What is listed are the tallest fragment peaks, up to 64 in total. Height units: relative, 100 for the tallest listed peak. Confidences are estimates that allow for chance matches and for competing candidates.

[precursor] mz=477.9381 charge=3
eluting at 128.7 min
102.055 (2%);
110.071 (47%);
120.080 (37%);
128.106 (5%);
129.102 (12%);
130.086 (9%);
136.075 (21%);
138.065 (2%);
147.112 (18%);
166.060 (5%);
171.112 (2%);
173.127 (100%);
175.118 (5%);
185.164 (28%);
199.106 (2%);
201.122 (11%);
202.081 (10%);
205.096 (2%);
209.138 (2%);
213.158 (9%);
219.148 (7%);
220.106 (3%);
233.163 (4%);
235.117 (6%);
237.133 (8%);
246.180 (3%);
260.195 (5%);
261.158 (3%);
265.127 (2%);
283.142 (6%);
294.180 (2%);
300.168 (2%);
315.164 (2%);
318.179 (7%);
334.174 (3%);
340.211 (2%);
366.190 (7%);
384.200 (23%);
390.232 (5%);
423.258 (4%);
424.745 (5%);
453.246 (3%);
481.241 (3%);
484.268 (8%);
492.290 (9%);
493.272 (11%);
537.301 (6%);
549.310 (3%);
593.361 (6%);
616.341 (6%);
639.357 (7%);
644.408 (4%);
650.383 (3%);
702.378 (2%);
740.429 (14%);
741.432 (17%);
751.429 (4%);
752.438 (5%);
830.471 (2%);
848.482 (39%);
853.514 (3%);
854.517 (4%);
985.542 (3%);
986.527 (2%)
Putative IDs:
1. SLFVHPTIFSGVK (0.99)
Calculated mass: 1430.7922 Da; Error: +0.2 ppm; Backbone bonds with an ion: 9 of 12; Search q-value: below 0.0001; Organism: Sparus aurata
Interpreted peaks: y1 = 147.112, y2 = 246.180, y4 = 390.232, y5 = 537.301, y6 = 650.383, y7 = 751.429, y8 = 848.482, y8^2 = 424.745, y9 = 985.542, y9^2 = 493.272, y11^2 = 616.341, b2 = 201.122, y1-H2O = 129.102, y1-NH3 = 130.086, y8-H2O = 830.471, y9-H2O^2 = 484.268, a2 = 173.127, internal-PT-CO = 171.112, internal-PT = 199.106, internal-VH-CO = 209.138, internal-LF-CO = 233.163, internal-HP = 235.117, internal-VH = 237.133, internal-LF = 261.158, internal-FVH = 384.200, Imm-H = 110.071, Imm-F = 120.080
Apparently also in the isolation window: VLFGLYLK/2 at m/z 476.80, with b2 = 213.158, y2 = 260.195, y3 = 423.258, y5 = 593.361, y6 = 740.429, y7 = 853.514

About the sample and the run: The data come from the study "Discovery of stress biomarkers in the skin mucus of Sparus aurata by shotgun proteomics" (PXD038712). The sample derives from Sparus aurata. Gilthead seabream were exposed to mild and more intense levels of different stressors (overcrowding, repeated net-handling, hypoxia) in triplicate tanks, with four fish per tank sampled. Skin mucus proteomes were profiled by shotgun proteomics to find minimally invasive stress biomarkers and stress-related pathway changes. Sample conditions: material: skin mucus; treatment: hypoxia. Proteins were cut into peptides with trypsin. The measurements were made on Q Exactive.